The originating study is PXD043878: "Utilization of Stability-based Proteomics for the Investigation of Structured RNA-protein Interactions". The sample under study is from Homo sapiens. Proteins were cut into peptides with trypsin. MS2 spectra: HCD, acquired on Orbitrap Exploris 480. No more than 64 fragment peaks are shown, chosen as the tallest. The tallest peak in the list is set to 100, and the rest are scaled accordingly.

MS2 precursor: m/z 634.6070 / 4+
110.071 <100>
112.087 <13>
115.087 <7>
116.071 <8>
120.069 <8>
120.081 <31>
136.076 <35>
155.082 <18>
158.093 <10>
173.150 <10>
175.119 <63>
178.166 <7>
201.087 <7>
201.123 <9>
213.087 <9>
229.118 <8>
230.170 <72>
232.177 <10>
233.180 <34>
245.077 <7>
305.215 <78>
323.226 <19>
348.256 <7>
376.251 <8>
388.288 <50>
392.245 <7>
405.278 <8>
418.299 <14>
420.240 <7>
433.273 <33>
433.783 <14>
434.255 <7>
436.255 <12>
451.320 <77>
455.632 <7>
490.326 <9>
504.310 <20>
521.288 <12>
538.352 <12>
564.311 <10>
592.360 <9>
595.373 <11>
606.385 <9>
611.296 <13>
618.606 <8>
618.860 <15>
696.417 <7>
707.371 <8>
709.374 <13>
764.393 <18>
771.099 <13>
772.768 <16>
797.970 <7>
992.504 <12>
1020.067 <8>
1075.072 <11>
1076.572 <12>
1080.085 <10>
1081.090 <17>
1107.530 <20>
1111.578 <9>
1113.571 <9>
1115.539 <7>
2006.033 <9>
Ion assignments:
cleaved tag: 305.215
y1: 451.320
b1: 433.273
b2: 504.310
b7: 1107.530
b4: 764.393
parent-CH4SO++++ iso1: 618.860
imm R-NH3: 112.087
b6: 992.504
parent-CH4SO++++: 618.606
a1: 405.278
Best hit: [TMTpro]-QAEMLDDLM[Oxidation]EK[TMTpro]RK[TMTpro] (99%)
Mods: a TMTpro tag on the N-terminus, oxidation on M9, a TMTpro tag on K11 and a TMTpro tag on K13
Molecular formula: C90[13C]21H190N22[15N]6O33S2
Monoisotopic mass: 2534.4018 Da
Mass error: -1.2 ppm
Share of listed intensity explained: 26%
Cleavages seen: 6 of 12
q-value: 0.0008
Protein match: Adenylate kinase 2, mitochondrial (AK2, P54819)
Protein positions: 107-119
Organism: Homo sapiens
Precursor neutral mass: 2534.399 Da
Residues the ladder does not order: E3-M4, L5-D6, L8-R12